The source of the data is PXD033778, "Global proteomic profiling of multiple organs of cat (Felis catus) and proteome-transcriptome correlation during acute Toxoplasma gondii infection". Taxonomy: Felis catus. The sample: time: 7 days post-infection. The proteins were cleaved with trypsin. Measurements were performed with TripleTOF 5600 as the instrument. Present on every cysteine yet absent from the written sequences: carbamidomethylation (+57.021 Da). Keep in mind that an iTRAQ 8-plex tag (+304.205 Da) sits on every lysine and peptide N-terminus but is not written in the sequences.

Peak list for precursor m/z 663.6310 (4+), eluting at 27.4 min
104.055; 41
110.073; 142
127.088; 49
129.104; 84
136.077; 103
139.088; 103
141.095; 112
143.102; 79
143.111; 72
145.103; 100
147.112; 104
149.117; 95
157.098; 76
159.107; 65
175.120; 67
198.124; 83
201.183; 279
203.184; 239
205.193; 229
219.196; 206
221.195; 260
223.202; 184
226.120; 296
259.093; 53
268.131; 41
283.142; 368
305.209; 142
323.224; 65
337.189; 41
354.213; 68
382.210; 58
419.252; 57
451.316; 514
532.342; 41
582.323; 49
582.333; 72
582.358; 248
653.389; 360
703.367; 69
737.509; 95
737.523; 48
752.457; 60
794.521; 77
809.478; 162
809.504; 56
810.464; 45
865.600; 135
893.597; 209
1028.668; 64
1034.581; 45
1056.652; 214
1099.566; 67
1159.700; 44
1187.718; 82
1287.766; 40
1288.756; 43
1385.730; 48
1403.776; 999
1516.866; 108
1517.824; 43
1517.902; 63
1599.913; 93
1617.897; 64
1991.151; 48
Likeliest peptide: KGVYMTDITPQGVAMK (very high)
Elemental formula: C97[13C]21H199N28[15N]3O32S2
Theoretical neutral mass: 2650.4954 Da
Matched intensity: 48%
Bonds covered: 14 of 15
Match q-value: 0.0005
Taxon: Felis catus
Peak assignments: 104.055: immonium M, 136.077: immonium Y, 157.098: int(GV), 305.209: cleaved tag, 451.316: y1, 582.358: y2, 653.389: y3, 737.509: b1, 752.457: y4, 794.521: b2, 809.478: y5, 865.600: a3, 893.597: b3, 1028.668: a4, 1034.581: y7, 1056.652: b4, 1159.700: a5, 1187.718: b5, 1288.756: b6, 1403.776: b7, 1516.866: b8, 1599.913: b9-H2O, 1617.897: b9